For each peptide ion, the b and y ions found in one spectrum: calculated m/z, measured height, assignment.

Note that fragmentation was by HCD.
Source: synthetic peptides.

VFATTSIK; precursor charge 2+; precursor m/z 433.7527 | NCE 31
147.113 60 y1
247.144 200 b2
260.197 60 y2
318.181 10 b3
347.229 80 y3
384.219 20 y7++
448.277 90 y4
549.324 200 y5
620.361 999 y6
767.430 500 y7

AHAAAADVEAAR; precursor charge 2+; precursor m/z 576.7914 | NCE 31
175.119 40 y1
209.103 999 b2
280.140 440 b3
317.193 50 y3
351.178 160 b4
422.215 100 b5
446.236 20 y4
493.252 30 b6
541.273 290 y11++
545.304 140 y5
608.279 30 b7
660.331 80 y6
731.368 160 y7
802.405 230 y8
873.442 400 y9
944.480 789 y10

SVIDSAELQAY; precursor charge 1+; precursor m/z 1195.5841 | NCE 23
381.177 40 y3
415.219 30 b4
494.261 60 y4
502.251 40 b5
573.288 110 b6
623.304 90 y5
694.341 30 y6
702.330 619 b7
781.373 30 y7
815.415 629 b8
896.400 40 y8
943.473 599 b9
1009.484 60 y9
1014.510 999 b10

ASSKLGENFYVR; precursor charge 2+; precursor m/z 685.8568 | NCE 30
159.076 30 b2
175.119 80 y1
274.187 30 y2
374.203 70 b4
437.251 30 y3
487.287 220 b5
544.309 30 b6
563.306 190 y9++
584.319 40 y4
606.822 220 y10++
650.338 90 y11++
673.352 20 b7
698.362 140 y5
827.405 90 y6
884.426 999 y7
997.510 699 y8
1125.605 50 y9
1196.595 10 b11
1212.637 40 y10

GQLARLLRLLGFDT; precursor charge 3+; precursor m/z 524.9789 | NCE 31
186.087 579 b2
299.171 120 b3
370.208 30 b4
376.742 10 b7++
602.364 360 y10++
637.883 879 y11++
694.425 999 y12++
752.478 10 b7
821.452 20 y7